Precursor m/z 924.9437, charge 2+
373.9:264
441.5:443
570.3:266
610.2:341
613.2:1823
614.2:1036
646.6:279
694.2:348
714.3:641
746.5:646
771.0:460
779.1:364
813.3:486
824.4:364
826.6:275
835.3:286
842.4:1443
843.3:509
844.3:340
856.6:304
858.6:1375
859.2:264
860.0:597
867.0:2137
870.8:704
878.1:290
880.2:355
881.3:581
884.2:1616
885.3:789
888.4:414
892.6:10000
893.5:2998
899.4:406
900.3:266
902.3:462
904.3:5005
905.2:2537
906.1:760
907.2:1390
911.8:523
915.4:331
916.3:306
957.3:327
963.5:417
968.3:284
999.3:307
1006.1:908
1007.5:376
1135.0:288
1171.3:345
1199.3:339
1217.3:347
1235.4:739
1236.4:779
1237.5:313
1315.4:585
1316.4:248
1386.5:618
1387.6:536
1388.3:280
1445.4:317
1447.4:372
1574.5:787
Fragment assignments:
373.9: b3-NH3
613.2: y5
714.3: y6
824.4: y7-H2O
842.4: y7
843.3: y7+i
867.0: y15²⁺
915.4: precursor-H2O²⁺
957.3: y8
1006.1: b9
1217.3: b11-H2O
1235.4: b11
1386.5: y12
1387.6: y12+i
1445.4: b13
Candidate peptides:
1. DQM[Oxidation]AATEQDKTPLQQK as its M+1 isotope: 0.90
PTMs: oxidation on M3
Calculated mass: 1846.8731 Da
Explained intensity: 21%
Backbone bonds with an ion: 7 of 15
Precursor neutral mass: 1847.873 Da (M+1 peak)
Order not fixed by the main ion series: Q2-A4, A5-Q8, P12-L13, Q14-K16

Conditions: enzyme=trypsin. Dissociation method: CID. Low-resolution MS/MS; allow 0.5 m/z on fragment masses.